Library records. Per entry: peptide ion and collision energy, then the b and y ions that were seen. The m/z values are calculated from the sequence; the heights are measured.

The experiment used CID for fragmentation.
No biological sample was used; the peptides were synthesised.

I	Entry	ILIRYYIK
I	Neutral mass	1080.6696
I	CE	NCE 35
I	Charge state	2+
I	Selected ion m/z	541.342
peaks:
227.175 (13) [b2]  248.684 (1) [b4++]  260.197 (9) [y2]  293.665 (5) [y4++]
330.216 (5) [b5++]  340.259 (9) [b3]  423.260 (13) [y3]  428.258 (30) [y6++]
468.289 (28) [b7++]  484.800 (26) [y7++]  496.361 (45) [b4]  586.324 (10) [y4]
659.424 (13) [b5]  742.425 (13) [y5]  822.487 (47) [b6]  855.509 (44) [y6]
935.571 (100) [b7]  968.593 (6) [y7]
//

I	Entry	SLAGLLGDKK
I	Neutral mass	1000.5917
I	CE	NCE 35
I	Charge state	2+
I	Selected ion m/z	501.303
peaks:
147.113 (4) [y1]  201.123 (28) [b2]  272.160 (8) [b3]  275.208 (47) [y2]
280.674 (1) [y5++]  329.182 (5) [b4]  337.216 (2) [y6++]  365.727 (4) [y7++]
390.235 (4) [y3]  401.245 (72) [y8++]  428.250 (1) [b9++]  442.266 (13) [b5]
447.256 (33) [y4]  457.787 (8) [y9++]  555.350 (10) [b6]  560.340 (42) [y5]
612.372 (3) [b7]  673.424 (12) [y6]  727.398 (47) [b8]  730.446 (52) [y7]
801.483 (100) [y8]  855.493 (7) [b9]  914.567 (1) [y9]
//

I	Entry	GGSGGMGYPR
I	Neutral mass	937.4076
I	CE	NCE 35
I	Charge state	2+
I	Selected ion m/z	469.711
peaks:
175.119 (5) [y1]  202.082 (6) [b3]  259.104 (4) [b4]  272.172 (88) [y2]
312.152 (2) [y5++]  316.125 (6) [b5]  340.663 (2) [y6++]  369.174 (2) [y7++]
412.690 (43) [y8++]  435.235 (22) [y3]  441.200 (5) [y9++]  447.166 (31) [b6]
492.257 (100) [y4]  504.187 (10) [b7]  623.297 (26) [y5]  667.250 (25) [b8]
680.318 (24) [y6]  737.340 (19) [y7]  764.303 (3) [b9]  824.372 (1) [y8]
//

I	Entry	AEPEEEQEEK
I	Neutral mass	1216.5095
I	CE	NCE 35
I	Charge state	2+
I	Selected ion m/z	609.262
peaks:
201.087 (2) [b2]  276.155 (1) [y2]  298.140 (1) [b3]  396.175 (1) [y6++]
405.198 (1) [y3]  427.182 (1) [b4]  509.222 (100) [y8++]  533.257 (1) [y4]
556.225 (1) [b5]  573.743 (1) [y9++]  662.299 (1) [y5]  685.268 (1) [b6]
791.342 (1) [y6]  813.326 (1) [b7]  920.384 (1) [y7]  942.369 (1) [b8]
1017.437 (9) [y8]  1071.411 (1) [b9]  1146.480 (1) [y9]
//

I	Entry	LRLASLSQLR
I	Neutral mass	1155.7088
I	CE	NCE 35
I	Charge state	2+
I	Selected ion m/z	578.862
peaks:
175.119 (12) [y1]  270.192 (20) [b2]  271.176 (10) [b5++]  288.203 (4) [y2]
308.692 (1) [y5++]  327.719 (1) [b6++]  352.208 (1) [y6++]  371.235 (2) [b7++]
383.277 (4) [b3]  387.727 (1) [y7++]  416.262 (5) [y3]  435.264 (3) [b8++]
444.269 (1) [y8++]  454.314 (7) [b4]  491.806 (2) [b9++]  503.294 (17) [y4]
522.320 (10) [y9++]  541.346 (8) [b5]  616.378 (13) [y5]  654.430 (18) [b6]
703.410 (36) [y6]  741.462 (9) [b7]  774.447 (44) [y7]  869.520 (39) [b8]
887.531 (100) [y8]  982.604 (28) [b9]  1043.632 (1) [y9]
//

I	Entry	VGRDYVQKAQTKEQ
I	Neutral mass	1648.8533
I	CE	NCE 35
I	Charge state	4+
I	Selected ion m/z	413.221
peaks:
147.076 (1) [y1]  157.097 (1) [b2]  157.103 (1) [b3++]  202.611 (1) [y3++]
214.616 (4) [b4++]  253.134 (1) [y4++]  276.119 (1) [y2]  296.148 (1) [b5++]
313.198 (1) [b3]  316.175 (1) [b8+++]  317.164 (1) [y5++]  320.842 (1) [y8+++]
339.854 (1) [b9+++]  345.682 (5) [b6++]  352.682 (1) [y6++]  353.865 (3) [y9+++]
382.540 (1) [b10+++]  404.214 (7) [y3]  408.219 (1) [y10+++]  416.223 (1) [b11+++]
416.730 (1) [y7++]  428.225 (2) [b4]  458.921 (1) [b12+++]  473.759 (1) [b8++]
480.759 (41) [y8++]  498.595 (3) [y12+++]  501.935 (1) [b13+++]  505.262 (1) [y4]
509.277 (1) [b9++]  517.602 (100) [y13+++]  530.293 (10) [y9++]  573.307 (1) [b10++]
591.289 (9) [b5]  611.825 (6) [y10++]  623.831 (1) [b11++]  633.320 (1) [y5]
669.338 (1) [y11++]  690.357 (1) [b6]  704.357 (2) [y6]  818.416 (1) [b7]
832.452 (1) [y7]  960.511 (1) [y8]
//

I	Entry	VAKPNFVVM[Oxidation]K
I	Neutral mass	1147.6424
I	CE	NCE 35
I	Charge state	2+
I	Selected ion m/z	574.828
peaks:
171.113 (1) [b2]  255.655 (1) [b5++]  294.148 (3) [y2]  299.208 (3) [b3]
329.190 (1) [b6++]  377.202 (1) [y6++]  393.217 (4) [y3]  396.261 (1) [b4]
425.728 (1) [y7++]  428.258 (1) [b8++]  489.776 (60) [y8++]  492.285 (3) [y4]
501.776 (2) [b9++]  510.303 (2) [b5]  525.294 (14) [y9++]  639.353 (1) [y5]
657.372 (2) [b6]  753.396 (2) [y6]  756.440 (3) [b7]  850.449 (100) [y7]
855.509 (6) [b8]  978.544 (4) [y8]  1002.544 (4) [b9]  1049.581 (1) [y9]
//

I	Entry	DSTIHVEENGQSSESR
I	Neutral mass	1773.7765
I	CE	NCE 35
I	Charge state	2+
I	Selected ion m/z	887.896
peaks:
262.151 (5) [y2]  304.114 (2) [b3]  391.194 (1) [y3]  417.198 (1) [b4]
432.694 (1) [y8++]  456.209 (1) [b8++]  478.226 (4) [y4]  497.215 (1) [y9++]
513.230 (1) [b9++]  554.257 (26) [b5]  561.737 (1) [y10++]  565.258 (11) [y5]
611.271 (1) [y11++]  649.286 (1) [b12++]  653.325 (34) [b6]  679.800 (74) [y12++]
692.802 (1) [b13++]  693.316 (3) [y6]  736.342 (16) [y13++]  750.338 (17) [y7]
757.324 (1) [b14++]  782.368 (15) [b7]  786.866 (8) [y14++]  800.840 (1) [b15++]
830.382 (42) [y15++]  864.381 (24) [y8]  911.411 (10) [b8]  993.423 (31) [y9]
1025.453 (8) [b9]  1082.475 (2) [b10]  1122.466 (100) [y10]  1210.533 (6) [b11]
1221.534 (59) [y11]  1297.566 (3) [b12]  1358.593 (37) [y12]  1384.598 (1) [b13]
1471.677 (1) [y13]  1513.640 (8) [b14]  1572.725 (1) [y14]  1600.672 (1) [b15]
//

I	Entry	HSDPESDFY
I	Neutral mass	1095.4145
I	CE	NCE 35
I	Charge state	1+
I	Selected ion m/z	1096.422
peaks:
329.150 (2) [y2]  340.125 (7) [b3]  437.178 (1) [b4]  444.177 (1) [y3]
531.209 (3) [y4]  566.221 (11) [b5]  653.253 (5) [b6]  660.251 (1) [y5]
757.304 (100) [y6]  768.279 (56) [b7]  872.331 (15) [y7]  915.348 (62) [b8]
959.363 (3) [y8]
//

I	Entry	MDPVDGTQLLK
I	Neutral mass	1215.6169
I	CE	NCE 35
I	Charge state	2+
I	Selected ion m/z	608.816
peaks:
247.075 (5) [b2]  260.197 (1) [y2]  330.208 (1) [y6++]  344.127 (1) [b3]
373.281 (1) [y3]  437.256 (1) [y8++]  443.196 (2) [b4]  485.782 (100) [y9++]
501.340 (1) [y4]  543.295 (4) [y10++]  558.223 (5) [b5]  602.387 (1) [y5]
615.244 (1) [b6]  659.409 (6) [y6]  716.292 (1) [b7]  774.436 (9) [y7]
844.351 (1) [b8]  873.504 (2) [y8]  957.435 (1) [b9]  970.557 (17) [y9]
1070.519 (4) [b10]  1085.584 (2) [y10]
//

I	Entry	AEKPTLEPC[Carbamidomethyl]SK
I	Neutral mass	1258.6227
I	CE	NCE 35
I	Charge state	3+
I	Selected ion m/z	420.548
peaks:
147.113 (1) [y1]  165.095 (1) [b3++]  197.591 (1) [y3++]  201.087 (13) [b2]
213.621 (1) [b4++]  234.145 (3) [y2]  246.118 (28) [y4++]  264.145 (1) [b5++]
310.639 (2) [y5++]  320.687 (8) [b6++]  329.182 (1) [b3]  367.181 (5) [y6++]
385.208 (73) [b7++]  394.175 (3) [y3]  426.235 (1) [b4]  466.231 (2) [y8++]
491.228 (100) [y4]  527.282 (6) [b5]  557.266 (1) [b10++]  594.800 (7) [y10++]
620.271 (13) [y5]  640.366 (14) [b6]  733.355 (1) [y6]  769.409 (9) [b7]
834.403 (1) [y7]  866.462 (1) [b8]  931.455 (1) [y8]
//

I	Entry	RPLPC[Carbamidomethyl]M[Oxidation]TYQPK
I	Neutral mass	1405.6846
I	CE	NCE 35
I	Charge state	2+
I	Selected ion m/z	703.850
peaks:
244.166 (33) [y2]  254.161 (3) [b2]  367.245 (9) [b3]  372.224 (2) [y3]
386.186 (1) [b6++]  392.189 (1) [y6++]  436.710 (1) [b7++]  464.298 (1) [b4]
472.204 (1) [y7++]  518.241 (5) [b8++]  535.287 (2) [y4]  577.273 (1) [y9++]
582.270 (6) [b9++]  624.329 (4) [b5]  625.799 (2) [y10++]  630.797 (4) [b10++]
636.335 (2) [y5]  771.364 (3) [b6]  783.371 (1) [y6]  872.412 (8) [b7]
943.401 (1) [y7]  1035.475 (19) [b8]  1040.454 (7) [y8]  1153.538 (1) [y9]
1163.534 (100) [b9]  1250.591 (7) [y10]  1260.586 (1) [b10]
//

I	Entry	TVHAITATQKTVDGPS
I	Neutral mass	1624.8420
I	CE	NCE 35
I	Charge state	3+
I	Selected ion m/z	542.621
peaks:
201.123 (4) [b2]  203.103 (14) [y2]  205.113 (1) [b4++]  260.124 (12) [y3]
312.179 (2) [b6++]  338.182 (4) [b3]  347.698 (3) [b7++]  352.185 (2) [y7++]
375.151 (18) [y4]  398.222 (18) [b8++]  409.219 (5) [b4]  416.214 (10) [y8++]
462.251 (13) [b9++]  466.738 (18) [y9++]  474.219 (7) [y5]  502.256 (17) [y10++]
522.303 (12) [b5]  526.298 (24) [b10++]  552.780 (3) [y11++]  575.267 (12) [y6]
576.822 (27) [b11++]  609.322 (2) [y12++]  623.351 (5) [b6]  626.356 (36) [b12++]
644.841 (2) [y13++]  683.870 (100) [b13++]  694.388 (10) [b7]  703.362 (36) [y7]
712.381 (94) [b14++]  713.370 (23) [y14++]  760.907 (7) [b15++]  762.904 (1) [y15++]
795.436 (6) [b8]  831.421 (12) [y8]  923.495 (5) [b9]  932.468 (1) [y9]
1003.505 (1) [y10]  1051.589 (1) [b10]  1104.553 (1) [y11]  1152.637 (1) [b11]
//

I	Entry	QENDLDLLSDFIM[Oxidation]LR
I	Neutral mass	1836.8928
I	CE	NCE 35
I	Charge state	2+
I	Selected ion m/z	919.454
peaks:
288.203 (2) [y2]  372.151 (1) [b3]  435.238 (14) [y3]  487.178 (2) [b4]
548.323 (14) [y4]  600.262 (7) [b5]  695.391 (21) [y5]  715.289 (7) [b6]
733.882 (1) [y12++]  810.418 (29) [y6]  828.373 (9) [b7]  855.424 (4) [y14++]
897.450 (100) [y7]  941.457 (13) [b8]  1010.534 (45) [y8]  1028.490 (4) [b9]
1123.618 (27) [y9]  1143.516 (8) [b10]  1238.645 (35) [y10]  1290.585 (3) [b11]
1351.729 (4) [y11]  1403.669 (8) [b12]  1466.756 (1) [y12]  1550.704 (4) [b13]
1580.799 (3) [y13]  1663.788 (6) [b14]
//